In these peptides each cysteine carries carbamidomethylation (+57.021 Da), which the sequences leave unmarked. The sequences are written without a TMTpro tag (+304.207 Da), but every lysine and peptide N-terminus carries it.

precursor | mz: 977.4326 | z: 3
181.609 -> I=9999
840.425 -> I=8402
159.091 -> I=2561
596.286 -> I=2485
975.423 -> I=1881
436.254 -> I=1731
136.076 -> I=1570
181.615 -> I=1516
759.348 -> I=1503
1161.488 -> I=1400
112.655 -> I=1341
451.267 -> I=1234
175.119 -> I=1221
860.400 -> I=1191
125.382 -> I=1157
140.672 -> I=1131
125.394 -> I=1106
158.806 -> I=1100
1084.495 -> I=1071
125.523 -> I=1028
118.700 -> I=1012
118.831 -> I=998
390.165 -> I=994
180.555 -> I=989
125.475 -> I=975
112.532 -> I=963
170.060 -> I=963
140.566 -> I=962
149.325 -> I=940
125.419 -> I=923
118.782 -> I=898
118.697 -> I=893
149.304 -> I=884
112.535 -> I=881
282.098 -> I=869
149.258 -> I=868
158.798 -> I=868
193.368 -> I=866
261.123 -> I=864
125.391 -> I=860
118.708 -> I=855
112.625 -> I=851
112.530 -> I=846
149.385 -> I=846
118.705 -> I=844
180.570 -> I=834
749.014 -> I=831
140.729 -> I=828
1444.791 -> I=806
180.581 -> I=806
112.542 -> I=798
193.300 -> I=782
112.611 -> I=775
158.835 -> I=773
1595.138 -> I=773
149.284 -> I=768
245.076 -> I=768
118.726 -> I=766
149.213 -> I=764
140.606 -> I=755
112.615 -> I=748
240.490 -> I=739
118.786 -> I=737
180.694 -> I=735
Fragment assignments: 175.119 -> y1 +R; 451.267 -> y3 +YI; 840.425 -> y6 +PYE; 1084.495 -> y8 +ED; 436.254 -> b1 +M; 596.286 -> b2 +C; 759.348 -> b3 +Y; 860.400 -> b4 +T; 975.423 -> b5 +D; 1161.488 -> b7 +AD; 390.165 -> internal PYE; 136.076 -> immonium Y; 159.091 -> immonium W
Sequence: MCYTDADEELWQEDPYEYIR
Certainty: very high
Molecular formula: C123[13C]7H185N27[15N]2O44S2 | Theoretical neutral mass: 2929.2747 Da | Precursor mass error: +0.4 ppm | Intensity explained: 33% | Bond coverage: 10 of 19 | Source protein: Importin-7 (IPO7, O95373) | Position in protein: 358-377 | Species: Homo sapiens | Peptide ends: one end was not made by the enzyme | Order taken from the database: A6-D7, E8-Q12, E13-D14, P15-E17, Y18-I19

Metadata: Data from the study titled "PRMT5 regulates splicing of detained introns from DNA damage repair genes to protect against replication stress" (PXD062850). organism=Homo sapiens. The proteins underwent trypsin digestion. Acquisition: HCD on Orbitrap Eclipse.